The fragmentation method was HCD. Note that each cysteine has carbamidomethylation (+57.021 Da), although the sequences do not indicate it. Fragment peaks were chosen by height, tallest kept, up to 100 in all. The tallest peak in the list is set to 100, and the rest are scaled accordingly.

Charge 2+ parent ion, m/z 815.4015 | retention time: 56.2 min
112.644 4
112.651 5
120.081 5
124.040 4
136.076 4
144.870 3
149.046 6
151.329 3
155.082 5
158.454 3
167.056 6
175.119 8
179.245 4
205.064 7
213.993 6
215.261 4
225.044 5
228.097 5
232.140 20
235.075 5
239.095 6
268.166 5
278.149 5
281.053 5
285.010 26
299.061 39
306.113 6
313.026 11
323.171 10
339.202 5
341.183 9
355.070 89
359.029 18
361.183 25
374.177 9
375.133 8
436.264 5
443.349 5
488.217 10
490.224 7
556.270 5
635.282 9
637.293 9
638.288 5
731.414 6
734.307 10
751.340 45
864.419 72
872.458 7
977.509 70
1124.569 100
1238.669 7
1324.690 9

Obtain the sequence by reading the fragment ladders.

The 2+ precursor ion, m/z 815.4015, has neutral mass 1628.788 Da.

y-ion ladder, read starting at the C-terminus, from H2O plus a proton (19.018):
y1 175.119: +156.101 = R
y2 232.140: +57.021 = G
y3 361.183: +129.043 = E
y4 490.224: +129.041 = E
y5 637.293: +147.069 = F
y6 751.340: +114.047 = N
y7 864.419: +113.079 = L/I
y8 977.509: +113.090 = L/I
y9 1124.569: +147.060 = F
y11 1324.690: +200.121 = tentatively L/I + S, or T + V, order unknown
From the final y ion to the whole peptide (MH+): 305.11 = an unassigned stretch

What the steps support is (305.11 Da)(200.121 Da)FLLNFEEGR; they leave the rest open. Each L may be isoleucine.

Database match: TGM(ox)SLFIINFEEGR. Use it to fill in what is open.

TGM(ox) weighs 305.105, for the gap of 305.11.
SL weighs 200.116, for the gap of 200.121.
Total: 1628.787 Da calculated, 1628.788 Da from the precursor.

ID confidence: high
What each peak is: 120.081 is F immonium, 175.119 is y(1), 205.064 is GM(ox) internal, 232.140 is y(2), 235.075 is M(ox)S internal, 306.113 is b(3), 361.183 is y(3), 375.133 is b(4)-H2O, 488.217 is b(5)-H2O, 490.224 is y(4), 635.282 is b(6)-H2O, 637.293 is y(5), 734.307 is y(6)-NH3, 751.340 is y(6), 864.419 is y(7), 977.509 is y(8), 1124.569 is y(9), 1324.690 is y(11)